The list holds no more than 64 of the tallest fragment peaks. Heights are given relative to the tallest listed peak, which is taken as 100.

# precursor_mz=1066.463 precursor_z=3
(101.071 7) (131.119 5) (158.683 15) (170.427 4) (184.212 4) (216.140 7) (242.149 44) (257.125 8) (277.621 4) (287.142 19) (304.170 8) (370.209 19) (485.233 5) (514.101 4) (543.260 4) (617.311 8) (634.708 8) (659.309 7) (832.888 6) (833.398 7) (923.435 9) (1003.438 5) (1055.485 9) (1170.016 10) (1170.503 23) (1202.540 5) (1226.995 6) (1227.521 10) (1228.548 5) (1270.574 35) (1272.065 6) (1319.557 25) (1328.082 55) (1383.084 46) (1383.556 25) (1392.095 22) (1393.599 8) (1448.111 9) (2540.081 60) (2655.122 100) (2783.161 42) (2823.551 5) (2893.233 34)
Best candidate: (ac)-MLQQDSNDDTEDVSLFDAEEETTNRPR
ID confidence: 0.90
PTMs: acetylation on the N-terminus
Elemental formula: C129H201N37O56S
Monoisotopic mass: 3196.3739 Da
Order taken from the database: M1-L2, S6-N7, D8-V13, S14-F16, D17-R27
Fragment annotation:
m/z 101.071: imm(Q)
m/z 242.149: int(LQ)
m/z 257.125: int(QQ)
m/z 287.142: b2
m/z 370.209: int(LQQ)
m/z 485.233: int(LQQD)
m/z 543.260: b4
m/z 659.309: y11^2+
m/z 832.888: y14^2+
m/z 1170.016: y20^2+
m/z 1270.574: y22^2+
m/z 1319.557: y23-NH3^2+
m/z 1328.082: y23^2+
m/z 1383.084: y24-H2O^2+
m/z 1392.095: y24^2+
m/z 2540.081: y22
m/z 2655.122: y23
m/z 2783.161: y24
m/z 2893.233: y25-H2O

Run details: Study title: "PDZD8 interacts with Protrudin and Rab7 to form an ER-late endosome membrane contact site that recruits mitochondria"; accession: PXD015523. Taxon: Homo sapiens. Sample details: strain: HCT116; material: cells; treatment: DSP crosslinking; extract: immunoprecipitation, on-bead tryptic digest. Proteolysis was carried out with trypsin. The experiment used Q Exactive Plus as its mass spectrometer. The peak lists were processed by MaxQuant, which moves fragments of known charge to their 1+ m/z.